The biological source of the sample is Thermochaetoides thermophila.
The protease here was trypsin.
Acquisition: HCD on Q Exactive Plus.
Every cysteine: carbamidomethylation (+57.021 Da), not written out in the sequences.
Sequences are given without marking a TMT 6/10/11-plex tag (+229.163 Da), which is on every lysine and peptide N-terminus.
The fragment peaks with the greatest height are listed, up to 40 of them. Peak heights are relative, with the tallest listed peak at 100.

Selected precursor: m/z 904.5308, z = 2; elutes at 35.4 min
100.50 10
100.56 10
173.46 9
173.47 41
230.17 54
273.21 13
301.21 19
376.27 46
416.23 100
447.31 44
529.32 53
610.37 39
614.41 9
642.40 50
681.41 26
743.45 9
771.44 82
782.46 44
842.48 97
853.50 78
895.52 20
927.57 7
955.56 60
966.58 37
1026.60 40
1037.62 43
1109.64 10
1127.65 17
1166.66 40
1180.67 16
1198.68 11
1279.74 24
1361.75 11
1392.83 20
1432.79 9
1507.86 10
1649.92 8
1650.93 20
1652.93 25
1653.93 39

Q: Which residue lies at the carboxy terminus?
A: Lysine (K).

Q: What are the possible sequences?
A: ADLLEAIATAYAK, confident, 99%

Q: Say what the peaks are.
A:
  230.17 whole tag
  273.21 a1+
  301.21 b1+
  376.27 y1+
  416.23 b2+
  447.31 y2+
  529.32 b3+
  610.37 y3+
  614.41 a4+
  642.40 b4+
  681.41 y4+
  743.45 a5+
  771.44 b5+
  782.46 y5+
  842.48 b6+
  853.50 y6+
  895.52 precursor-H2O++
  927.57 a7+
  955.56 b7+
  966.58 y7+
  1026.60 b8+
  1037.62 y8+
  1109.64 b9-H2O+
  1127.65 b9+
  1166.66 y9+
  1180.67 b10-H2O+
  1198.68 b10+
  1279.74 y10+
  1361.75 b11+
  1392.83 y11+
  1432.79 b12+
  1507.86 y12+

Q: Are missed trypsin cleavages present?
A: There are none.

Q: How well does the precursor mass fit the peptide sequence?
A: theoretical_mz=904.5321; error=-1.5 ppm.

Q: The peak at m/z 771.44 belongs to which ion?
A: For m/z 771.44, the assignment is b5+: the first 5 residues (ADLLE), charge 1+.